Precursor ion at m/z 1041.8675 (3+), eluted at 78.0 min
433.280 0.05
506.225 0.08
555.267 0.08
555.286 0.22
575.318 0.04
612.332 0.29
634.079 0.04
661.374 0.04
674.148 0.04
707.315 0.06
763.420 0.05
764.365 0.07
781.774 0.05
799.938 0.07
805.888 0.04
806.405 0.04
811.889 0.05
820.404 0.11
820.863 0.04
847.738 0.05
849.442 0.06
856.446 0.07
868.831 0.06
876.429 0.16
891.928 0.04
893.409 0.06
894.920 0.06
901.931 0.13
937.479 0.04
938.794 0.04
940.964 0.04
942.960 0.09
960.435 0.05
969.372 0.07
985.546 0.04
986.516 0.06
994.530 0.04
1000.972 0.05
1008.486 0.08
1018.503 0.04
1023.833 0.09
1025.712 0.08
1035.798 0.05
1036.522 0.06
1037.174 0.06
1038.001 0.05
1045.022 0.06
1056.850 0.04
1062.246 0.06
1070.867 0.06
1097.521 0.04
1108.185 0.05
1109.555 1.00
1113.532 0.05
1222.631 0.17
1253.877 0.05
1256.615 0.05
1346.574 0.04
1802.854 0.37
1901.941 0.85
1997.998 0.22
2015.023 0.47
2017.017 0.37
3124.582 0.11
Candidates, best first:
1. GSFDVYDKNTTNAILYVLPYSTSGLTQR (strong, 90%)
Modified residues: none | Molecular formula: C140H215N35O46 | Theoretical neutral mass: 3122.5560 Da | Precursor mass error: +7.9 ppm | Intensity explained: 54% | Cleavages seen: 8 of 27 | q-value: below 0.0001 | Organism: Flavobacterium johnsoniae | Observed mass: 3122.581 Da | Order not shown by the fragments: G1-V5, Y6-A13, P19-Y20, S21-T22, S23-R28
Peaks accounted for: y6+ at 661.374, y8+ at 849.442, y10+ at 1109.555, y10++ at 555.286, y11+ at 1222.631, b5+ at 506.225, b13++ at 707.315, b15++ at 820.404, b16+ at 1802.854, b16++ at 901.931, b17+ at 1901.941, b18+ at 2015.023, b15-NH3++ at 811.889, b16-NH3++ at 893.409, b17-NH3++ at 942.960, b18-NH3+ at 1997.998

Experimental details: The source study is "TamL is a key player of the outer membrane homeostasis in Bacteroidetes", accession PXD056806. The biological source of the sample is Flavobacterium johnsoniae. Recorded for this sample: medium: CYE medium. The proteins had been digested by trypsin. Instrument for these spectra: timsTOF Pro.